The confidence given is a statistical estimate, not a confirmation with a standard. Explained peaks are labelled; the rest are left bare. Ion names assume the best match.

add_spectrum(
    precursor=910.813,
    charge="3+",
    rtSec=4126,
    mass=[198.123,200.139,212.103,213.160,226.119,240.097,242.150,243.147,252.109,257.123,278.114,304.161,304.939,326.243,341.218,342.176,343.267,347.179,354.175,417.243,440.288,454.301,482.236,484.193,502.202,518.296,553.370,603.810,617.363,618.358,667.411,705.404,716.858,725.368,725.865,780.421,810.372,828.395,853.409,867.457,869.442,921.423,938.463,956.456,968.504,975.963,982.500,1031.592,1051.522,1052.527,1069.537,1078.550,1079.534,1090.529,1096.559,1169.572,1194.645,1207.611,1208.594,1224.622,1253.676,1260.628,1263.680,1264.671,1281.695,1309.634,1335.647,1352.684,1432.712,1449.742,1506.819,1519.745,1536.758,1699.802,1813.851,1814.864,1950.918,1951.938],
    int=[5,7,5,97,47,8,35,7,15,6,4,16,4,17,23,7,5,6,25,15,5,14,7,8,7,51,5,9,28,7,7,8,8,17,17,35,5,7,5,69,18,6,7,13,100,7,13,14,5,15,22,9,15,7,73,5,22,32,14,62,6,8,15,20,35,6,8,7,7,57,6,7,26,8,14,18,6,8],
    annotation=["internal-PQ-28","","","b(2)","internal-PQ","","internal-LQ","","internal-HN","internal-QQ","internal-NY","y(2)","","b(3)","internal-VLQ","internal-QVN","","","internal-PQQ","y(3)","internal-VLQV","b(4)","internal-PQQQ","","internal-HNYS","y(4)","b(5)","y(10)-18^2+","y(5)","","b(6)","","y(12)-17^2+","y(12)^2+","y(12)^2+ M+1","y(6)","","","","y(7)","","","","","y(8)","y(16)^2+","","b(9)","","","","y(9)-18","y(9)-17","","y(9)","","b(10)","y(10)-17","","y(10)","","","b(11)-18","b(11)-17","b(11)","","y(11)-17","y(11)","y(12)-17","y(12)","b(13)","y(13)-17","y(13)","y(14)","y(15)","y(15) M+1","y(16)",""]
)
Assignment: IVLQVNIHNYSPQQQTSYVTLER
Confidence in the match: very high
Other candidates: -
PTMs: none; Bonds covered: 20 of 22; Protein: Uncharacterized protein (DPMN_036568, A0A9D4M9N4); Residues: 137-159; Species: Dreissena polymorpha; Order taken from the database: I1-V2, E22-R23

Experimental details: Derived from Dreissena polymorpha. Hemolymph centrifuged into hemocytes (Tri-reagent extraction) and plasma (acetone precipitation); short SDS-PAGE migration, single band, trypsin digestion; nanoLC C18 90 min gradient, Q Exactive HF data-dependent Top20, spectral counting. Digestion: trypsin. Instrument: Q Exactive HF.